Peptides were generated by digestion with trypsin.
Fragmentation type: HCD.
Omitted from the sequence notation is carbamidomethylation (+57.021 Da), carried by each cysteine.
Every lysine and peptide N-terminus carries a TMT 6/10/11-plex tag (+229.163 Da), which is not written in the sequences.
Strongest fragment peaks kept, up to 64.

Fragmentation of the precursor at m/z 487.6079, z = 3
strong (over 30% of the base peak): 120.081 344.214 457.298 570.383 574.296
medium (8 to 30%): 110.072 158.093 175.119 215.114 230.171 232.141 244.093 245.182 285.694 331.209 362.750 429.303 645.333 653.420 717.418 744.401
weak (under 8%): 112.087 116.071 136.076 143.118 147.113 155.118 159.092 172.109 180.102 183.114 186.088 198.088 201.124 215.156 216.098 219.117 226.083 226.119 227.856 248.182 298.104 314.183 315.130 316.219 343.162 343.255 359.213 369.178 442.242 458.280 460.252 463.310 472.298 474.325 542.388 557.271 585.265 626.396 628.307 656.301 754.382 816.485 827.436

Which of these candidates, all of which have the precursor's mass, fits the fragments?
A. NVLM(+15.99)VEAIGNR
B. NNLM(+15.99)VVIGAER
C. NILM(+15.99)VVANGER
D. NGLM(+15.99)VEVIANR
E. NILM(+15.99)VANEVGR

NILM(+15.99)VANEVGR, listed as E.

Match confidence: 99%
Annotation:
* 457.298 = b2
* 570.383 = b3
* 344.214 = b1
* 574.296 = y5
* 645.333 = y6
* 717.418 = b4
* 429.303 = a2
* 175.119 = y1
* 744.401 = y7
* 331.209 = y3
* 230.171 = intact tag
* 158.093 = y1-NH3
* 244.093 = int. NE
* 232.141 = y2
* 653.420 = b4-CH4SO
* 215.114 = y2-NH3
* 460.252 = y4
* 557.271 = y5-NH3
* 827.436 = y8-CH4SO
* 315.130 = int. ANE
* 316.219 = a1
* 314.183 = y3-NH3
* 186.088 = int. AN
* 112.087 = immonium R-NH3
* 628.307 = y6-NH3
* 542.388 = a3
* 216.098 = int. NE-CO
* 226.083 = int. NE-H2O
* 442.242 = y4-H2O
* 343.162 = int. NEV
* 816.485 = b5